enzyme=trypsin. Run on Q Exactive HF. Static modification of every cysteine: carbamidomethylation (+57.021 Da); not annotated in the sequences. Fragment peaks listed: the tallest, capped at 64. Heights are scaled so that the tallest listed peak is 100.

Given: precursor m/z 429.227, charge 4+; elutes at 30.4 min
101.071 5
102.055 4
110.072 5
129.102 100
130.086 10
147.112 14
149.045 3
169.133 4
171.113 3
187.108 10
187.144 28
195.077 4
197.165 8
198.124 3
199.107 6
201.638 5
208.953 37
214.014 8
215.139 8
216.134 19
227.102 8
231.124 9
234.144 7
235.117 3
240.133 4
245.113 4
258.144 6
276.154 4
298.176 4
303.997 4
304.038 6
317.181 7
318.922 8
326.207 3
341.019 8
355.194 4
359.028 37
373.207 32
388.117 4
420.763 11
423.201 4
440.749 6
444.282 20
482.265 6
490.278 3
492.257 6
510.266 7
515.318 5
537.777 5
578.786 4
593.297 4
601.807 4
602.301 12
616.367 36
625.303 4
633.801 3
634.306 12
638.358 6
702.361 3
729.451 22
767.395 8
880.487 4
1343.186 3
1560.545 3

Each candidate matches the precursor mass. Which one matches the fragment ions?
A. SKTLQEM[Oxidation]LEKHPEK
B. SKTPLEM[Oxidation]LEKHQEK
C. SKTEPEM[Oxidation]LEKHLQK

SKTLQEM[Oxidation]LEKHPEK, listed as A. The number of matched b and y ions is 11 for A, 4 for B and 3 for C.

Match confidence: very strong
Peak labels:
101.071,immonium Q
102.055,immonium E
110.072,immonium H
129.102,y1-H2O
130.086,y1-NH3
147.112,y1
187.108,y3^2
198.124,b2-H2O
199.107,b2-NH3
216.134,b2
258.144,y2-H2O
276.154,y2
317.181,b3
355.194,y3-H2O
373.207,y3
440.749,y7^2
492.257,y4-H2O
510.266,y4
578.786,y9^2
634.306,y10-NH3^2
638.358,y5
880.487,y7